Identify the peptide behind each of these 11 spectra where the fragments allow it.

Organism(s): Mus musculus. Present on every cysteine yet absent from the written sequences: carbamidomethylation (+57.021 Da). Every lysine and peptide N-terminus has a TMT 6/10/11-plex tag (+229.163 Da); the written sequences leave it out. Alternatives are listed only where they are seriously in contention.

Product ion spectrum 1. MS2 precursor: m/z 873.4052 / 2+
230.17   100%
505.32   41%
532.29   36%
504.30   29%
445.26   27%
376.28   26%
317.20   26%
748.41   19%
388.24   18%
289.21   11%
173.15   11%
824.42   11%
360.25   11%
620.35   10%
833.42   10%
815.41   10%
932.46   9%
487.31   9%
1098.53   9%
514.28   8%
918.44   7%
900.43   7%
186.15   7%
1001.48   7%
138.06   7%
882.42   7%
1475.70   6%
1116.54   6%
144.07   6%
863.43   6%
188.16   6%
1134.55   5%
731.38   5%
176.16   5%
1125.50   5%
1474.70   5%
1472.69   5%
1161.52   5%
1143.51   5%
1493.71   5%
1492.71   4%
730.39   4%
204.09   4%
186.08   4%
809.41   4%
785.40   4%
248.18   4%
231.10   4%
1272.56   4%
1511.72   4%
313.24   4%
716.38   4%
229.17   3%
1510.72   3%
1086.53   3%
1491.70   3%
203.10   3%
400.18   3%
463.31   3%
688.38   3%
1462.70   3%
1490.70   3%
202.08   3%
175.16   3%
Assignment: SAGSPSS[Phospho]DQDEK (95%)
Fragment assignments: tag ion 230.17 | a(1) 289.21 | b(1) 317.20 | a(2) 360.25 | y(1) 376.28 | b(2) 388.24 | b(3) 445.26 | y(2)-H2O 487.31 | a(4) 504.30 | y(2) 505.32 | b(4)-H2O 514.28 | b(4) 532.29 | y(3) 620.35 | a(6) 688.38 | b(6) 716.38 | y(4)-H2O 730.39 | y(4)-NH3 731.38 | y(4) 748.41 | b(7)-H3PO4 785.40 | parent-H3PO4++ 824.42 | y(5) 863.43 | b(8)-H3PO4 900.43 | y(6)-H3PO4 932.46 | y(8)-H3PO4 1116.54 | b(10)-H3PO4 1143.51 | b(11)-H3PO4 1272.56

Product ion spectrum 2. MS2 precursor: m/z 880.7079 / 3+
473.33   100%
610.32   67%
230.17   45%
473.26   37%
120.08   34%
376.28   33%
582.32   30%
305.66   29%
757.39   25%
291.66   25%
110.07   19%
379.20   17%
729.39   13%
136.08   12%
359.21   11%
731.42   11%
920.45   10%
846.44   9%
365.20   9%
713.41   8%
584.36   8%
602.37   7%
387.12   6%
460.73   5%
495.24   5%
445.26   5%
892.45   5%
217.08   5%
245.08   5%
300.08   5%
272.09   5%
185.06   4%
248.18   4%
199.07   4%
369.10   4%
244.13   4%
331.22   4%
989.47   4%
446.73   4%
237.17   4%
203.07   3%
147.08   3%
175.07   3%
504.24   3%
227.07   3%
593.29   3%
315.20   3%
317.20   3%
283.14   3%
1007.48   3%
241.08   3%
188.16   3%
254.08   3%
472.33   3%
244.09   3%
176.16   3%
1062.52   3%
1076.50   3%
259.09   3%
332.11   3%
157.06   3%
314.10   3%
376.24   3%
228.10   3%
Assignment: ENHFYSS[Phospho]SDSDSEDEEPK (30%); alternatively ENHFYSSS[Phospho]DSDSEDEEPK (30%); alternatively ENHFYSSSDS[Phospho]DSEDEEPK (25%); alternatively ENHFYS[Phospho]SSDSDSEDEEPK (5%)
Fragment assignments (top candidate): immonium H 110.07 | immonium F 120.08 | immonium Y 136.08 | internal SD-CO 175.07 | internal SD-H2O 185.06 | internal SE-H2O 199.07 | internal SD 203.07 | internal SE 217.08 | internal ED-H2O 227.07 | tag ion 230.17 | y(2)++ 237.17 | internal EE-H2O 241.08 | internal ED 245.08 | internal EE 259.09 | b(3)++ 305.66 | internal DSE-H2O 314.10 | a(1) 331.22 | internal DSE 332.11 | b(1) 359.21 | y(1) 376.28 | b(4)++ 379.20 | a(2) 445.26 | b(5)++ 460.73 | b(2) 473.26 | y(2) 473.33 | b(6)-H2O++ 495.24 | b(6)++ 504.24 | a(3) 582.32 | y(3)-H2O 584.36 | b(3)-NH3 593.29 | y(3) 602.37 | b(3) 610.32 | y(4)-H2O 713.41 | a(4) 729.39 | y(4) 731.42 | b(4) 757.39 | y(5) 846.44 | a(5) 892.45 | b(5) 920.45 | b(6)-H2O 989.47 | b(6) 1007.48 | y(7) 1062.52 | b(7)-H3PO4 1076.50

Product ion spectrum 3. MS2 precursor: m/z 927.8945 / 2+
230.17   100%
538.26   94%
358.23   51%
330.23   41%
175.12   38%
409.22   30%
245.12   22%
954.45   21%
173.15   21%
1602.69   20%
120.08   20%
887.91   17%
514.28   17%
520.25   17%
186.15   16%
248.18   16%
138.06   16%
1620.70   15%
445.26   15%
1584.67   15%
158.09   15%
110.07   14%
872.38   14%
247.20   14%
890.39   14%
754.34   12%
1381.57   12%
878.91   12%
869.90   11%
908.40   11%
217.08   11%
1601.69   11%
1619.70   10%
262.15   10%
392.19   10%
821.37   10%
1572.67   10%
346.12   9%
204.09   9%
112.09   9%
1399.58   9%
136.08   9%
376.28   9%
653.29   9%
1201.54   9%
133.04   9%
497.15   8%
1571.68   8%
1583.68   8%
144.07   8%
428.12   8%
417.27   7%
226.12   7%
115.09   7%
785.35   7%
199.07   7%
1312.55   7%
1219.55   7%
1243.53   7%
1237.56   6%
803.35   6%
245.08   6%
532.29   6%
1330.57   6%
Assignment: QSS[Phospho]CESITDEFSR (85%); alternatively QSSCES[Phospho]ITDEFSR (10%)
Fragment assignments (top candidate): immonium R-NH3 112.09 | immonium F 120.08 | immonium C(cam) 133.04 | y(1)-NH3 158.09 | y(1) 175.12 | internal ES-H2O 199.07 | internal ES 217.08 | tag ion 230.17 | internal DE 245.08 | y(2)-NH3 245.12 | y(2) 262.15 | a(1) 330.23 | internal TDE 346.12 | b(1) 358.23 | y(3)-NH3 392.19 | y(3) 409.22 | a(2) 417.27 | b(2) 445.26 | b(3)-H3PO4 514.28 | y(4)-H2O 520.25 | y(4) 538.26 | y(5) 653.29 | y(6) 754.34 | b(5)-H3PO4 803.35 | parent-H3PO4++ 878.91 | b(6)-H3PO4 890.39 | y(8) 954.45 | b(9)-H3PO4 1219.55 | y(10) 1243.53 | y(11)-H3PO4 1312.55 | y(12)-H3PO4 1399.58

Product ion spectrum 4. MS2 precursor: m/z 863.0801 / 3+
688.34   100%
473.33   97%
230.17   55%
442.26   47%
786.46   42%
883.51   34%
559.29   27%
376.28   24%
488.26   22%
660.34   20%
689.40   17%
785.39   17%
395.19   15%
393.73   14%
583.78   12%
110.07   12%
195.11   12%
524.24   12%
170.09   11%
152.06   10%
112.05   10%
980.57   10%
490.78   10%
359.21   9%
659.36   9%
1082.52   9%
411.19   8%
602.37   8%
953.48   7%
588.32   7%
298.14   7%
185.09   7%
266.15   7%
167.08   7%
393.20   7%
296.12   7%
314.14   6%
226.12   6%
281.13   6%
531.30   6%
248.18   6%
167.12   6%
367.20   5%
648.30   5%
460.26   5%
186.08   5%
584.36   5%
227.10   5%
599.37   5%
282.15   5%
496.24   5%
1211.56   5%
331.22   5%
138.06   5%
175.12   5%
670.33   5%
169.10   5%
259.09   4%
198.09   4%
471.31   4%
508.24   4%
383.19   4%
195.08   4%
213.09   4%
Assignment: EEAEPPAEETS[Phospho]QPPPSEPK (65%); alternatively EEAEPPAEET[Phospho]SQPPPSEPK (35%)
Fragment assignments (top candidate): internal PS-H2O 167.08 | internal PP-CO 167.12 | internal PA 169.10 | internal PS 185.09 | internal PP 195.11 | internal QP 226.12 | internal EP 227.10 | tag ion 230.17 | internal EE 259.09 | internal PPA 266.15 | internal PPS 282.15 | internal PSE-H2O 296.12 | internal AEP 298.14 | internal PSE 314.14 | a(1) 331.22 | b(1) 359.21 | y(1) 376.28 | y(5)++ 393.73 | internal AEPP 395.19 | internal PPSE 411.19 | y(6)++ 442.26 | a(2) 460.26 | y(2) 473.33 | b(2) 488.26 | y(7)++ 490.78 | internal PPPSE 508.24 | internal PPAEE 524.24 | a(3) 531.30 | b(3) 559.29 | y(3)-H2O 584.36 | y(3) 602.37 | a(4) 660.34 | b(4)-H2O 670.33 | b(4) 688.34 | y(4) 689.40 | b(5) 785.39 | y(5) 786.46 | y(6) 883.51 | b(7) 953.48 | y(7) 980.57 | b(8) 1082.52 | b(9) 1211.56

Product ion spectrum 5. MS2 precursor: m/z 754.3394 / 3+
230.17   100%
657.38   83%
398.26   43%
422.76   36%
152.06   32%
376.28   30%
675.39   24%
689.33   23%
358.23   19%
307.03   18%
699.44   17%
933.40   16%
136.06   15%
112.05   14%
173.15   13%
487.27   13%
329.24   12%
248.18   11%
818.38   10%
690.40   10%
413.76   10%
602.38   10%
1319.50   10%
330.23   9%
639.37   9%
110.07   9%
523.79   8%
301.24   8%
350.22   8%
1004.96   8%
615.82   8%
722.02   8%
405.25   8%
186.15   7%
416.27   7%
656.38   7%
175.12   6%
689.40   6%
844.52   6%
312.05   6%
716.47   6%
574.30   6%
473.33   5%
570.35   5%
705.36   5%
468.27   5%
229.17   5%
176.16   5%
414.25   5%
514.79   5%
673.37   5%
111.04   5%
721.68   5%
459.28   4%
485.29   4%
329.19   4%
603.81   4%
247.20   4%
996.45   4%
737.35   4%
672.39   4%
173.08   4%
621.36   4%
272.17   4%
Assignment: QESDEDS[Phospho]DSDQPSRK (55%); alternatively QESDEDSDS[Phospho]DQPSRK (45%)
Fragment assignments (top candidate): tag ion 230.17 | a(1) 330.23 | y(4)-NH3++ 350.22 | b(1) 358.23 | y(1) 376.28 | y(5)-H2O++ 413.76 | y(5)-NH3++ 414.25 | y(5)++ 422.76 | a(2) 459.28 | b(2) 487.27 | y(7)-H2O++ 514.79 | y(7)++ 523.79 | b(3) 574.30 | y(3)-NH3 602.38 | y(9)-H3PO4++ 615.82 | b(4) 689.33 | y(4)-NH3 699.44 | y(4) 716.47 | parent-H3PO4+++ 721.68 | parent-H3PO4+++ 13C 722.02 | b(5) 818.38 | y(5) 844.52 | b(6) 933.40 | b(10)-H3PO4 1319.50

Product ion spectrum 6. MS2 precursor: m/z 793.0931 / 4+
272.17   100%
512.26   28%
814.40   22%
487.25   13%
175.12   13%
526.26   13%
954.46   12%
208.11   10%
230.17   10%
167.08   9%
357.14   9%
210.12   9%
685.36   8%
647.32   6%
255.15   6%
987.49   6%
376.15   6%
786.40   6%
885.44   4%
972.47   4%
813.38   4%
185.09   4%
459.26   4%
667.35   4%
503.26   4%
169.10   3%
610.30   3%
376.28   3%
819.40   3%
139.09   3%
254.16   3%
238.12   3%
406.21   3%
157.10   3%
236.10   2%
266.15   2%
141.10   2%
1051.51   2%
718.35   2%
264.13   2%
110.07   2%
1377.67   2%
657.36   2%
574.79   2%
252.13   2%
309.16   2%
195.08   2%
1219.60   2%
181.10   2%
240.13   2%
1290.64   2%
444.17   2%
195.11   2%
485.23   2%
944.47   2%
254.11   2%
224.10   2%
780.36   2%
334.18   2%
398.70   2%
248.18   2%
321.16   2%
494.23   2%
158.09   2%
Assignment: unidentified

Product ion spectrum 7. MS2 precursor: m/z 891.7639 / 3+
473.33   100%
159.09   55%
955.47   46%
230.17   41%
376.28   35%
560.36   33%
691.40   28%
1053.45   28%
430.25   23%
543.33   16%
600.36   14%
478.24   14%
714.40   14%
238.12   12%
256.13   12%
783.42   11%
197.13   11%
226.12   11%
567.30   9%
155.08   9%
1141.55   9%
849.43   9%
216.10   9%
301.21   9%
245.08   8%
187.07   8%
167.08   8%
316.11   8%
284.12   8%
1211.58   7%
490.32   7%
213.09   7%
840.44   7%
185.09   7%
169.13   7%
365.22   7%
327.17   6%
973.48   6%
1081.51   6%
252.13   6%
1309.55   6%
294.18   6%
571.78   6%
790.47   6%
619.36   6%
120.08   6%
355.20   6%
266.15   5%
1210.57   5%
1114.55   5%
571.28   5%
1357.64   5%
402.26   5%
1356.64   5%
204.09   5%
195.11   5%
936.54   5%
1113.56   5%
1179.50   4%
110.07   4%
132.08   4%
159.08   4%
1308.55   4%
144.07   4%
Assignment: no reliable match

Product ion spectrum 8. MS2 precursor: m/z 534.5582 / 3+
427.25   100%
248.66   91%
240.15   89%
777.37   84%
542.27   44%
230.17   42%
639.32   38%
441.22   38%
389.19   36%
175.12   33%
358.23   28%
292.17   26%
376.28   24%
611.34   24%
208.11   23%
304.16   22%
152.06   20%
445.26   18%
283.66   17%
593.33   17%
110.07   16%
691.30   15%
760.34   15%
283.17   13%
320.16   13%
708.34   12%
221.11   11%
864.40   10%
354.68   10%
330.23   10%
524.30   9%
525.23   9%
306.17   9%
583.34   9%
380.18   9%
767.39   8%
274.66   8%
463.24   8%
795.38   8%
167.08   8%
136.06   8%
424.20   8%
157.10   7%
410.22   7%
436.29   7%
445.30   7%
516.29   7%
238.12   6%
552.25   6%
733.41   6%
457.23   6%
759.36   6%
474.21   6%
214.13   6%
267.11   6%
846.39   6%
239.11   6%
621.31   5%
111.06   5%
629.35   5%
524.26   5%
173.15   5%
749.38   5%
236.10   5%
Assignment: QS[Phospho]PSSS[Phospho]PTHER (95%)
Fragment assignments: immonium H 110.07 | y(1) 175.12 | y(3)++ 221.11 | tag ion 230.17 | y(2) 304.16 | y(5)++ 320.16 | a(1) 330.23 | y(6)-H3PO4++ 354.68 | b(1) 358.23 | y(3)-NH3 424.20 | b(2)-H3PO4 427.25 | y(3) 441.22 | y(4)-H2O 524.26 | b(3)-H3PO4 524.30 | b(2) 525.23 | y(4) 542.27 | b(4)-H3PO4 611.34 | y(5)-H2O 621.31 | y(5) 639.32 | b(4)-H2O 691.30 | y(6)-H3PO4 708.34 | y(7)-H3PO4 795.38

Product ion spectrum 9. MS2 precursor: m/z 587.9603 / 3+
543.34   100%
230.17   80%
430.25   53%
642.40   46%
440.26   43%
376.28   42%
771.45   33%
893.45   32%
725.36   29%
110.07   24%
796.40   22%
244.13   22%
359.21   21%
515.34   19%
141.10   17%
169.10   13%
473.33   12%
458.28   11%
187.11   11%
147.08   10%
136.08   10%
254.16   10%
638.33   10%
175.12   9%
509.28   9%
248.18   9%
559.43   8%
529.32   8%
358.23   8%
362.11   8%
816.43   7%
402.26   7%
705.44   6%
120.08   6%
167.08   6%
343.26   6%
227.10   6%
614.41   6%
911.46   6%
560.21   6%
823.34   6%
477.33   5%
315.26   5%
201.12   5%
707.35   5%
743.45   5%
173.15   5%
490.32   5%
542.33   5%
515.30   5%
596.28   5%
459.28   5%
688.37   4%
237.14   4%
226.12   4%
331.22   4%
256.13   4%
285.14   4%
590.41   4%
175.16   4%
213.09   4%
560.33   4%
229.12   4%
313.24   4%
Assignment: unidentified

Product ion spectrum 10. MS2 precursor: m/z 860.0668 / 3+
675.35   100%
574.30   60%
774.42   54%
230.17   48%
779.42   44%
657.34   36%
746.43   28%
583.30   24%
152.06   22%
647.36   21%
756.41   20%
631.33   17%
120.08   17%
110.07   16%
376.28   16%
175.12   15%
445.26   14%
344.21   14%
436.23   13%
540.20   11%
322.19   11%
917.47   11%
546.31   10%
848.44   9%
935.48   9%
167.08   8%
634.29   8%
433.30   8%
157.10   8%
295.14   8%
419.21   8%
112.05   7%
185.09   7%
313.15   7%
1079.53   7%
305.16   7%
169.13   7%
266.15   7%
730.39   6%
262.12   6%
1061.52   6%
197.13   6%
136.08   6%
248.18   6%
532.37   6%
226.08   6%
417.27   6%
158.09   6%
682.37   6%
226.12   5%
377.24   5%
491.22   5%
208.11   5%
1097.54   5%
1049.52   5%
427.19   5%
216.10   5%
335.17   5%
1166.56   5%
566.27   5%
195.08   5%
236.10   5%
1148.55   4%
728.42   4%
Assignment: NTETVPSQNNSGSSS[Phospho]PVFNFR (85%); alternatively NTETVPSQNNSGSS[Phospho]SPVFNFR (5%)
Fragment assignments (top candidate): immonium F 120.08 | internal PS-CO 157.10 | y(1)-NH3 158.09 | internal PS-H2O 167.08 | internal VP-CO 169.13 | y(1) 175.12 | internal PS 185.09 | internal VP 197.13 | internal SQ 216.10 | tag ion 230.17 | internal FN 262.12 | internal PSQ-H2O 295.14 | y(2)-NH3 305.16 | internal PSQ 313.15 | y(2) 322.19 | b(1) 344.21 | a(2) 417.27 | y(3)-NH3 419.21 | internal PSQN 427.19 | y(3) 436.23 | b(2) 445.26 | a(3) 546.31 | y(4)-NH3 566.27 | b(3) 574.30 | y(4) 583.30 | a(4) 647.36 | b(4)-H2O 657.34 | b(4) 675.35 | y(5) 682.37 | a(5) 746.43 | b(5)-H2O 756.41 | b(5) 774.42 | y(6) 779.42 | y(7)-H3PO4 848.44 | y(8)-H3PO4 935.48 | y(10)-H3PO4 1079.53 | y(11)-H3PO4 1166.56

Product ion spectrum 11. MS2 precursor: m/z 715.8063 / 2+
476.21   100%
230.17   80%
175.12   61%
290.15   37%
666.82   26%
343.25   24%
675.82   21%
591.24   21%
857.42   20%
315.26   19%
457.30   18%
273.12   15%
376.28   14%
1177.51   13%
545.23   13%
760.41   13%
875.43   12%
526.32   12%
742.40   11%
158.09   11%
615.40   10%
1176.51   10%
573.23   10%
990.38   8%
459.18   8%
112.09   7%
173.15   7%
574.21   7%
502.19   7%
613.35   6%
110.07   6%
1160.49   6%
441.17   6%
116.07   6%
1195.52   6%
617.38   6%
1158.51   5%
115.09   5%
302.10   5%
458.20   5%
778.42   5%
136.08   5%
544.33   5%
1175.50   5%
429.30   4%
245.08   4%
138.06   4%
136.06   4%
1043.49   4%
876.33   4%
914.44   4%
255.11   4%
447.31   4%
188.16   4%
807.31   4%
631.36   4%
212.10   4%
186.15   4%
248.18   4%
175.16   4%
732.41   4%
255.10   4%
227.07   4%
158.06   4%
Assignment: LNS[Phospho]SEN[Deamidated]GEDR (70%); alternatively LNSS[Phospho]EN[Deamidated]GEDR (25%)
Fragment assignments (top candidate): immonium R-NH3 112.09 | y(1)-NH3 158.09 | y(1) 175.12 | internal EN[Deamidated]-H2O 227.07 | tag ion 230.17 | internal EN[Deamidated] 245.08 | y(2)-NH3 273.12 | y(2) 290.15 | internal EN[Deamidated]G 302.10 | a(1) 315.26 | b(1) 343.25 | a(2) 429.30 | b(2) 457.30 | y(4)-H2O 458.20 | y(4)-NH3 459.18 | y(4) 476.21 | b(3)-H3PO4 526.32 | y(5)-H2O 573.23 | y(5)-NH3 574.21 | y(5) 591.24 | b(4)-H3PO4 613.35 | parent-H3PO4++ 666.82 | b(5)-H3PO4 742.40 | y(7) 807.31 | b(6)-H3PO4 857.42 | y(8)-H3PO4 876.33 | b(7)-H3PO4 914.44 | y(9)-H3PO4 990.38 | b(8)-H3PO4 1043.49 | b(9)-H3PO4 1158.51